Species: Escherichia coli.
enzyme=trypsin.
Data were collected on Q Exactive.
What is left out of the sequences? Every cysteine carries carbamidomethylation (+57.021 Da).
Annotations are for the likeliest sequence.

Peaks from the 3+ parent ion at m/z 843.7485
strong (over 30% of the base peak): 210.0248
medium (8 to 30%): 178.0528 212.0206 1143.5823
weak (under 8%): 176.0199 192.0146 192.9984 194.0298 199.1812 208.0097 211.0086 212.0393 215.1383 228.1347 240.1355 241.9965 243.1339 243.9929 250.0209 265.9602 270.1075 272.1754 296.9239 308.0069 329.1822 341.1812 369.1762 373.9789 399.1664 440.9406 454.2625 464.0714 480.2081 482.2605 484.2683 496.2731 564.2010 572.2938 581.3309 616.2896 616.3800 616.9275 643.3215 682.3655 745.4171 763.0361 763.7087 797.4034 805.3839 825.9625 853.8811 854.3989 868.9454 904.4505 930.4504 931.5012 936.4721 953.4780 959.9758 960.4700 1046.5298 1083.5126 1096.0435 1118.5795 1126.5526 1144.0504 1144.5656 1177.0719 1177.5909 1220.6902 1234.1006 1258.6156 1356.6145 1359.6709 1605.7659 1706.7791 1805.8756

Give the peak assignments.
215.14 is a2 | 243.13 is b2 | 572.29 is y9^2 | 616.38 is y5 | 745.42 is y6 | 763.04 is y20^3 | 853.88 is y14^2 | 931.50 is y7 | 959.98 is y16^2 | 960.47 is y16^2 iso1 | 1046.53 is y8 | 1126.55 is y9-17 | 1143.58 is y9 | 1144.05 is y20^2 | 1258.62 is y10 | 1359.67 is y11 | 1706.78 is y14 | 1805.88 is y15

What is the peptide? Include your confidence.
{"IEPGDVLVTDMTDPDWEPIMKK": "confident"}